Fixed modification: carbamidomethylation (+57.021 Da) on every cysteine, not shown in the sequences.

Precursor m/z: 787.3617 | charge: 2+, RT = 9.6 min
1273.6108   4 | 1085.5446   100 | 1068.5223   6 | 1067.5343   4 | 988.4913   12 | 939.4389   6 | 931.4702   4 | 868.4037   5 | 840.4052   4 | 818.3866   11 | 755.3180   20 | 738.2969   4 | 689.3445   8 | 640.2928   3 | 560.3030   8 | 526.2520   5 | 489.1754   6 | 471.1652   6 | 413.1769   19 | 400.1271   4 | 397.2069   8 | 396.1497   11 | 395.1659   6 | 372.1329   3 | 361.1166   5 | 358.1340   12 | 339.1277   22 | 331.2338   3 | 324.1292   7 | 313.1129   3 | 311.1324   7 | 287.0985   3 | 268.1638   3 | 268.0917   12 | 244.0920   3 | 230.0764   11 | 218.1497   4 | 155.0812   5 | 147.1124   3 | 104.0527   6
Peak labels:
147.11: y1
218.15: y2
331.23: y3
560.30: y5
689.34: y6
818.39: y7
931.47: y8
988.49: y9
1085.54: y10
1273.61: y12
230.08: b3
358.13: b5
489.18: b6
1067.53: y10-H2O
1068.52: y10-NH3
471.17: b6-H2O
155.08: PG internal
244.09: EN internal
268.16: PGI internal
397.21: PGIE internal
526.25: PGIEE internal
640.29: PGIEEN internal
104.05: imm(M)
Possible peptides: {"GGDAGMPGIEENDLAK": "secure"}
Precursor error: -0.1 ppm
Bonds covered: 12 of 15
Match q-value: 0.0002
Measured neutral mass: 1572.709 Da

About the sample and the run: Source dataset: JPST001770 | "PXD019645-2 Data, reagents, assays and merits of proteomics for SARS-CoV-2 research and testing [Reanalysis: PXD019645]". Proteins were subjected to digestion with trypsin. The experiment used Orbitrap Fusion Lumos as its mass spectrometer.